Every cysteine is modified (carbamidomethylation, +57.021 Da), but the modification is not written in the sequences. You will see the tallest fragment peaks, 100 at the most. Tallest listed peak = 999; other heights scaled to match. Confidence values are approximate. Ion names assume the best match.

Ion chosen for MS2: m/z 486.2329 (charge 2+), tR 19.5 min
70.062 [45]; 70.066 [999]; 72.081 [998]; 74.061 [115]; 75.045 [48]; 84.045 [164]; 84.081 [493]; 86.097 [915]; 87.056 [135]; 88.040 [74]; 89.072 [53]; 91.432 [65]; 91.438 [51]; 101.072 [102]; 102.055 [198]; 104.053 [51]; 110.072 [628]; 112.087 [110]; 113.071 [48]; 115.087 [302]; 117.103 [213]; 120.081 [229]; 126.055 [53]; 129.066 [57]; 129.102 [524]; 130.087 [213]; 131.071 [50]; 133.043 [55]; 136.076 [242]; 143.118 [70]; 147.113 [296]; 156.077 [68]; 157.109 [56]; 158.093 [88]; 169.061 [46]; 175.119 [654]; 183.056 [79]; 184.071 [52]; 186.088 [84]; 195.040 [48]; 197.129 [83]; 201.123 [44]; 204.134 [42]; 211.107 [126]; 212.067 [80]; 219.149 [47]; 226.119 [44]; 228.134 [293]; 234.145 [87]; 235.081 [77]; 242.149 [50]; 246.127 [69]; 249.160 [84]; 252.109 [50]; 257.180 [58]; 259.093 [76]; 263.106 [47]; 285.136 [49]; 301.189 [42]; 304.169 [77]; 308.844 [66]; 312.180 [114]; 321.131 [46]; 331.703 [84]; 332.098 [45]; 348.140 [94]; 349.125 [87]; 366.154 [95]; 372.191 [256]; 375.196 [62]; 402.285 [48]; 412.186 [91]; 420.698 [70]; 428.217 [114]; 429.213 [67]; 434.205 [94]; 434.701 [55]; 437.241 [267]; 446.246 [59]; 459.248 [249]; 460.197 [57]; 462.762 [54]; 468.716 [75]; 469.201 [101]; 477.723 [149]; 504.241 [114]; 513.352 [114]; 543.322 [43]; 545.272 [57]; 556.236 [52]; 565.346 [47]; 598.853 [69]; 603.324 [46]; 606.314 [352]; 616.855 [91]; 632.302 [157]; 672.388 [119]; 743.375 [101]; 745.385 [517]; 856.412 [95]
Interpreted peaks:
- 175.119: y1
- 312.180: y2
- 459.248: y3
- 606.314: y4
- 743.375: y5
- 372.191: y5(2+)
- 429.213: y6(2+)
- 366.154: b3
- 157.109: y1-H2O
- 158.093: y1-NH3
- 420.698: y6-NH3(2+)
- 212.067: b2-NH3
- 348.140: b3-H2O
- 349.125: b3-NH3
- 87.056: a1
- 477.723: p-NH3(2+)
- 110.072: immonium H
- 112.087: immonium R-NH3
- 120.081: immonium F
Proposed sequence: NNHFFHR
Estimated probability: 99%
Modified residues: none
Theoretical neutral mass: 970.4522 Da
Mass error: -1.0 ppm
Bond coverage: 6 of 6
Protein: Phosphatidylinositol 5-phosphate 4-kinase type-2 gamma (Pip4k2c, Q91XU3)
Protein positions: 85-91
Measured neutral mass: 970.451 Da
Specificity: one end was not made by the enzyme
Order taken from the database: none

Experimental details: Sample from Mus musculus. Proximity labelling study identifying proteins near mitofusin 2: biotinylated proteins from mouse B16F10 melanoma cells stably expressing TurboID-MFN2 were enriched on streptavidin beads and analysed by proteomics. Streptavidin bead pull-down of biotinylated proteins from TurboID-MFN2 expressing cells; LC-MS/MS on Q Exactive. Recorded for this sample: strain: B16F10; material: cells; genotype: stable expression of TurboID-MFN2; extract: streptavidin pull-down of biotinylated proteins. Enzyme used for proteolysis: trypsin. Fragment spectra were generated by HCD and measured on Q Exactive.